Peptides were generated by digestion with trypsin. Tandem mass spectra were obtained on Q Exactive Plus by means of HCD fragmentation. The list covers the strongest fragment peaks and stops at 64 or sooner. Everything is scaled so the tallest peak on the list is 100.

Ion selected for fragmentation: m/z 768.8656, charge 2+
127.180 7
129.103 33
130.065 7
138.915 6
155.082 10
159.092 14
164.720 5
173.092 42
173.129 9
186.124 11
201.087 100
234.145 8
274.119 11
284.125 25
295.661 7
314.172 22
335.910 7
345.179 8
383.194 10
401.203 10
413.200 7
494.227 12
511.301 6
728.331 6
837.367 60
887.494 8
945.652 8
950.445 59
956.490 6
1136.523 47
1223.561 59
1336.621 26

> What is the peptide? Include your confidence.
1) AELSWLDDLMESK (firm, 99%)

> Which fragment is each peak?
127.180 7 unknown
129.103 33 y1-H2O
130.065 7 unknown
138.915 6 unknown
155.082 10 unknown
159.092 14 imm. W
164.720 5 unknown
173.092 42 a2
173.129 9 unknown
186.124 11 unknown
201.087 100 b2
234.145 8 y2
274.119 11 internal SW
284.125 25 unknown
295.661 7 unknown
314.172 22 b3
335.910 7 unknown
345.179 8 y3-H2O
383.194 10 b4-H2O
401.203 10 b4
413.200 7 unknown
494.227 12 y4
511.301 6 unknown
728.331 6 unknown
837.367 60 y7
887.494 8 unknown
945.652 8 unknown
950.445 59 y8
956.490 6 unknown
1136.523 47 y9
1223.561 59 y10
1336.621 26 unknown

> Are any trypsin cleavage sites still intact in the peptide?
No missed cleavages.

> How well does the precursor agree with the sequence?
Since the calculated m/z is 768.8662, the error works out to -0.7 ppm.